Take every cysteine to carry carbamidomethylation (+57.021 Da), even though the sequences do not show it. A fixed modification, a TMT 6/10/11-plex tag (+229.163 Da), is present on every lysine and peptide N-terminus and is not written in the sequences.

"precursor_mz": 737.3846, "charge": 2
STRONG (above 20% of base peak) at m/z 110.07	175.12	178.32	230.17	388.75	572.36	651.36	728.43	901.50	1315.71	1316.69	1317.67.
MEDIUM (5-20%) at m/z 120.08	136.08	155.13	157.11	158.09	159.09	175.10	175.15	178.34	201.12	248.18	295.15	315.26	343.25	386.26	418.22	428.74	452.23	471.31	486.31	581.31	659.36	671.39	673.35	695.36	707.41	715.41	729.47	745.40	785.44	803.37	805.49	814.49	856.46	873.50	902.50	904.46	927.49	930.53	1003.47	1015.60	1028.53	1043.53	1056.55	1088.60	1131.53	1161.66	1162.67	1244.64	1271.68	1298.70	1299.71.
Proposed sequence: LQAENAAEWGR, probability 99%
Modified residues: only the fixed ones | Molecular formula: C61[13C]4H101N18[15N]O20 | Bond coverage: 8 of 10 | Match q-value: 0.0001
Assignments: 157.11 is y1-H2O, 158.09 is y1-NH3, 159.09 is imm W, 175.12 is y1, 230.17 is tag ion, 315.26 is a1, 343.25 is b1, 418.22 is y3, 471.31 is b2, 671.39 is b4, 785.44 is b5, 803.37 is y7, 856.46 is b6, 927.49 is b7, 1003.47 is y9, 1056.55 is b8, 1131.53 is y10

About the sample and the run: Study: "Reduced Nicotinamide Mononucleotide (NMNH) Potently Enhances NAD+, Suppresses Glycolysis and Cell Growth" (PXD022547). Sample origin: Homo sapiens. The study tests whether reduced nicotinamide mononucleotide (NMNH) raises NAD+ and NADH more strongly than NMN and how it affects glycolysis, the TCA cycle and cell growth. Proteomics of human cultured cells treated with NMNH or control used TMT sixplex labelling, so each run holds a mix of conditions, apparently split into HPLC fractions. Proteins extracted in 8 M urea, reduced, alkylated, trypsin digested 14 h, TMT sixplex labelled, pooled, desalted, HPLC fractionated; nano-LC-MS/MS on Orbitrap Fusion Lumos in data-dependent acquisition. Experimental condition: material: cultured cells. Proteins were cut into peptides with trypsin. The fragmentation method was HCD, and the measurements were made on Orbitrap Fusion Lumos.